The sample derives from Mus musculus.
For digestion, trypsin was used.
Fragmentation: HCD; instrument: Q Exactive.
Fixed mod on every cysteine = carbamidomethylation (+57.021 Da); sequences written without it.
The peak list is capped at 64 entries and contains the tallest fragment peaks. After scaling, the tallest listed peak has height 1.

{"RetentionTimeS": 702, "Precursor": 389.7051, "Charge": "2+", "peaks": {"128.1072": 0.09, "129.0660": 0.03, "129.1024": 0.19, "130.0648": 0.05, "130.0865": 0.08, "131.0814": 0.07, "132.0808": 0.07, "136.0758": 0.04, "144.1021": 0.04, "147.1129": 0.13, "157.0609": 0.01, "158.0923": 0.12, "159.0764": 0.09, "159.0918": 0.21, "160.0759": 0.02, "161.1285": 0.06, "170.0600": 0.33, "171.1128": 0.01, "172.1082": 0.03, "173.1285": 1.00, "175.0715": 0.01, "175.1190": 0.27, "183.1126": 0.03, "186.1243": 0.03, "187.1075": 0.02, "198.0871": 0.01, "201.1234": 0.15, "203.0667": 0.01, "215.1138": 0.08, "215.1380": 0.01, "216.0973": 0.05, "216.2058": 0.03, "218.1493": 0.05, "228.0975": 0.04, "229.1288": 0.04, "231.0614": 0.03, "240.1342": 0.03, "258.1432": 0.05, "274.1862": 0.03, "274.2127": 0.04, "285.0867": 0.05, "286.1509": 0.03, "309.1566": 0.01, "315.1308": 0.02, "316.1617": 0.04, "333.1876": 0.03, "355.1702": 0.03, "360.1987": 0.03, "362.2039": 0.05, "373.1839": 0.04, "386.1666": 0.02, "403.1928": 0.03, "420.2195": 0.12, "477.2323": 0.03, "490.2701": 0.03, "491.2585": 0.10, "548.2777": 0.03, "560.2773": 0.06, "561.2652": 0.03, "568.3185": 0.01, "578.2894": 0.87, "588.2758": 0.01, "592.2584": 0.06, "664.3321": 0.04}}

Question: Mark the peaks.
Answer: {"173.13": "a2", "578.29": "y6", "175.12": "y1", "201.12": "b2", "420.22": "y4", "158.09": "y1-NH3", "491.26": "y5", "159.08": "int SA", "131.08": "int SA-CO", "560.28": "y6-H2O", "229.13": "y2-NH3", "316.16": "y3-NH3", "333.19": "y3", "403.19": "y4-NH3", "561.27": "y6-NH3", "183.11": "b2-H2O", "175.07": "int SS", "157.06": "int SS-H2O"}

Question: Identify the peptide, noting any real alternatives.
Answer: SISASSAR (high, 99%)

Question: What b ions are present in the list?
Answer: b2.